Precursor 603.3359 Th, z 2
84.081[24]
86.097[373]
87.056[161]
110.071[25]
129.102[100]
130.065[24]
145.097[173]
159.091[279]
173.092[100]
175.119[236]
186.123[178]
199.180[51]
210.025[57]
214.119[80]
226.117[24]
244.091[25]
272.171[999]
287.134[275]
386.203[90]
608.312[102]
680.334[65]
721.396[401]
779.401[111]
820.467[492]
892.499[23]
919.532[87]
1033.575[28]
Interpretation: TANVVLNTAFR, probability 0.99
Formula: C53H88N16O16 | Calculated mass: 1204.6564 Da | Precursor mass error: +0.7 ppm | Intensity explained: 61% | Bonds covered: 6 of 10 | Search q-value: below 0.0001 | Taxon: Pseudomonas putida | Precursor neutral mass: 1204.657 Da
Peak labels: imm(L/I) at 86.10 | imm(N) at 87.06 | a2 at 145.10 | b2 at 173.09 | y1 at 175.12 | internal NV-CO at 186.12 | internal NV at 214.12 | b3 at 287.13 | b4 at 386.20 | y5 at 608.31 | y6 at 721.40 | y7 at 820.47 | y8 at 919.53 | y9 at 1033.58

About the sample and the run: Sample: Pseudomonas putida KT2440. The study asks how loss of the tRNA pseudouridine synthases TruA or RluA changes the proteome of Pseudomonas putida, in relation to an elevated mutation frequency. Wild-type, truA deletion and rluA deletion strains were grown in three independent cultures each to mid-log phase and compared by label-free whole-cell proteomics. Cells grown in M9 glucose + casamino acids to mid-log (OD580 ~1.0); whole-cell proteome trypsin digested; label-free LC-MS/MS on Agilent 1200 nanoLC with LTQ Orbitrap XL; MaxQuant/Perseus quantification. Recorded for this sample: strain: PaW85 (KT2440 isogenic); material: whole cells; genotype: truA deletion; medium: M9 glucose + casamino acids; time: mid-log phase. Proteolysis was carried out with trypsin. For these measurements the instrument was LTQ Orbitrap XL.